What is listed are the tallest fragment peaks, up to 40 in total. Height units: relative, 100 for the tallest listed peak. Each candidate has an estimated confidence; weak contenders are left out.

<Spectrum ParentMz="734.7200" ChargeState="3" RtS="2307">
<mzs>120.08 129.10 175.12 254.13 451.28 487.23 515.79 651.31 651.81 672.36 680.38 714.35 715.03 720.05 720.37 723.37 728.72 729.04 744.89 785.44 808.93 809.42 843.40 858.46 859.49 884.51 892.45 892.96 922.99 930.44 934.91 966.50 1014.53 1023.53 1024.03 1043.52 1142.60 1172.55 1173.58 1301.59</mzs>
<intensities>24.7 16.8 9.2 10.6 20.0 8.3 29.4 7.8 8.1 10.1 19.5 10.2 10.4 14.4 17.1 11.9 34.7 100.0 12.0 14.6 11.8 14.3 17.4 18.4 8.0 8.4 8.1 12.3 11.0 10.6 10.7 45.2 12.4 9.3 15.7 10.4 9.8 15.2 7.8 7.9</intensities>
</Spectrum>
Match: NRSEVQESLEEVLNRFPR
Reliability: 99%
Also possible: none
Modified residues: none
Chemical formula: C93H152N30O32
Precursor error: +8.7 ppm
Precursor neutral mass: 2201.138 Da
Peak annotations: 120.08 = imm(F); 175.12 = y1; 254.13 = b2-NH3; 451.28 = y7(2+); 487.23 = b4; 515.79 = y8(2+); 651.31 = b11(2+); 651.81 = b11(2+)+i; 672.36 = y5-NH3; 680.38 = y11(2+); 714.35 = b6; 728.72 = precursor-H2O(3+); 729.04 = precursor-NH3(3+); 744.89 = y12(2+); 785.44 = y6-NH3; 808.93 = y13(2+); 843.40 = b7; 858.46 = y14(2+); 884.51 = y7-NH3; 892.45 = b15(2+); 892.96 = b15(2+)+i; 922.99 = y15(2+); 930.44 = b8; 966.50 = y16(2+); 1014.53 = b17(2+); 1043.52 = b9; 1142.60 = y9-NH3; 1172.55 = b10; 1301.59 = b11

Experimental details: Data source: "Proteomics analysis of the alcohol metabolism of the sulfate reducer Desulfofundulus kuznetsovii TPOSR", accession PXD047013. The biological material was derived from Desulfofundulus sp. TPOSR. Sample conditions: strain: TPOSR (DSM 110707); genome: GCF_011393055.1; material: cells; time: mid-exponential phase. Enzymatic digestion was performed using trypsin. The measurements used Orbitrap Exploris 480 as the mass spectrometer and HCD for fragmentation.